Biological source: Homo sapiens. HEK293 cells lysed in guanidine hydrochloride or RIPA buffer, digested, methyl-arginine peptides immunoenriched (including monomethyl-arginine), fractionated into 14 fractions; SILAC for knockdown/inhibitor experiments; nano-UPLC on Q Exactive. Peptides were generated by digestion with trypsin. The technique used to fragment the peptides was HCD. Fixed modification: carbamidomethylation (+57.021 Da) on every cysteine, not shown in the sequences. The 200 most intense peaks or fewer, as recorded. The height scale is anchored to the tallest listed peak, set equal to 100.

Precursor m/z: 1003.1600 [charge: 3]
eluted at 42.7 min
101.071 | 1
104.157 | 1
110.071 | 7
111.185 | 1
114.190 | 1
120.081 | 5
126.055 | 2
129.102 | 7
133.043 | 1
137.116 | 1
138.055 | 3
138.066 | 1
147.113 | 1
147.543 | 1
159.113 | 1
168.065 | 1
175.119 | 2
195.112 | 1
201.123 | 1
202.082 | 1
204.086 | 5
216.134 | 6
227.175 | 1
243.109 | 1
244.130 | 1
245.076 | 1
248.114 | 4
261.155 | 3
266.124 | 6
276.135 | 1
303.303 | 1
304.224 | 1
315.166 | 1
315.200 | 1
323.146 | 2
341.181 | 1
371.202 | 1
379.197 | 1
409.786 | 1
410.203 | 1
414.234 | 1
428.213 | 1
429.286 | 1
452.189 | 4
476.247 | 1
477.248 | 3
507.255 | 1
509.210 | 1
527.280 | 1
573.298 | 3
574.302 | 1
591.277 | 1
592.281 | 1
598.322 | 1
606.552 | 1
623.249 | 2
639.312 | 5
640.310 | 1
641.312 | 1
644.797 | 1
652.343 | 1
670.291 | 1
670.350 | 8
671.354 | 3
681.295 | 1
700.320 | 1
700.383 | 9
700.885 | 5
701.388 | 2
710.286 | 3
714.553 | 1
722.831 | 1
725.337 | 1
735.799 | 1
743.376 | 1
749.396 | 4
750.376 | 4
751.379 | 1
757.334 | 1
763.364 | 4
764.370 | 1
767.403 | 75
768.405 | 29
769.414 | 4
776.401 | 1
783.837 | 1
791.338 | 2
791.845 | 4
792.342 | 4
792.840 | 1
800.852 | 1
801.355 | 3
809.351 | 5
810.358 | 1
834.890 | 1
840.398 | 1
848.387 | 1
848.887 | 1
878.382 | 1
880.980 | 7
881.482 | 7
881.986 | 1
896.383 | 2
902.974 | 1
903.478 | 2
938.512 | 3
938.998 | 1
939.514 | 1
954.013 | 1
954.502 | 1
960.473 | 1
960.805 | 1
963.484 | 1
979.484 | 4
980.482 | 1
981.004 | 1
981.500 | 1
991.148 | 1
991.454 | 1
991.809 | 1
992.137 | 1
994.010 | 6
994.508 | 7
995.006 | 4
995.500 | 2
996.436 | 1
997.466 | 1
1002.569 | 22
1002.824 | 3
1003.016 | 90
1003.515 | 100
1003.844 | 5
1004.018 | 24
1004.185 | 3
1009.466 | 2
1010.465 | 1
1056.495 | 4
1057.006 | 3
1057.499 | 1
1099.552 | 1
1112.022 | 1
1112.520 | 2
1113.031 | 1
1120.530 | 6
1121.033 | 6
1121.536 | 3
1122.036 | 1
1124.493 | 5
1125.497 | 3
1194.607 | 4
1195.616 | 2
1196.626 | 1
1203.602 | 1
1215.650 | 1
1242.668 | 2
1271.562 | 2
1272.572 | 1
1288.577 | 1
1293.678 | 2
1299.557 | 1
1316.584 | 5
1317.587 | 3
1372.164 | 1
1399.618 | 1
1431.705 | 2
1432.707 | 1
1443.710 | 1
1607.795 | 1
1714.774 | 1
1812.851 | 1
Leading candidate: GAHGEGNSVSLDFQNSLVSKPDPPPSQNK as its M+1 isotope
Confidence in the match: 0.90
PTMs: none
Elemental formula: C128H200N38O46
Bonds covered: 24 of 28
Source protein: Tight junction protein 1 (TJP1, Q07157)
Protein positions: 1453-1481
Species: Homo sapiens
Residues whose order the peaks leave open: G1-H3, S19-K20, P21-D22
Peak identities: y7 (767.403), y7 isotope (768.405), y6 (670.350), imm(H) (110.071), y1-H2O (129.102), b3 (266.124), b22 2+ isotope (1121.033), b22 2+ (1120.530), int. SK (216.134), b12 (1124.493), b9 (809.351), imm(F) (120.081), y11 (1194.607), y7 2nd isotope (769.414), y7-NH3 (750.376), y9 (979.484), b5 (452.189), b16-NH3 2+ (792.342), b3-H2O (248.114), b16-H2O 2+ (791.845), y7-H2O (749.396), b16 2+ isotope (801.355), y5 (573.298), y2 (261.155), y6 isotope (671.354), parent 3+ (1002.824), b22 2+ 2nd isotope (1121.536), b8 (710.286), b12 isotope (1125.497), b11 (1009.466), b13 (1271.562), y11 isotope (1195.616), b4 (323.146), b10 (896.383), b22-NH3 2+ isotope (1112.520), y12 (1293.678), b7 (623.249), b9-H2O (791.338), b11-H2O (991.454), b17-NH3 2+ (848.887), b14 2+ (700.320), b16 2+ (800.852), b6 (509.210), int. KPD (341.181), b14 (1399.618), int. SKPD (428.213), b17-H2O 2+ (848.387), y9 isotope (980.482), int. SL (201.123), int. PDPPPS (591.277), y20 2+ (1099.552), y7-NH3 isotope (751.379), y1 (147.113), b22-NH3 2+ (1112.022), b22 2+ 3rd isotope (1122.036), int. QN (243.109), b15 2+ (757.334), int. PDPPPS isotope (592.281), b9 isotope (810.358), int. NSL (315.166), b16-NH3 2+ isotope (792.840), y11 2nd isotope (1196.626), b22-NH3 2+ 2nd isotope (1113.031), a2 (101.071), b11 isotope (1010.465), b18 (1812.851), b13 isotope (1272.572), y6-H2O (652.343), int. PPPS (379.197), int. FQ (276.135), int. PPSQ (410.203), int. PPPSQ (507.255), int. NS (202.082), y5 isotope (574.302), y3 2+ (195.112), y4 (476.247), int. NSLV (414.234), int. VSK (315.200), y3-H2O (371.202), y2-NH3 (244.130)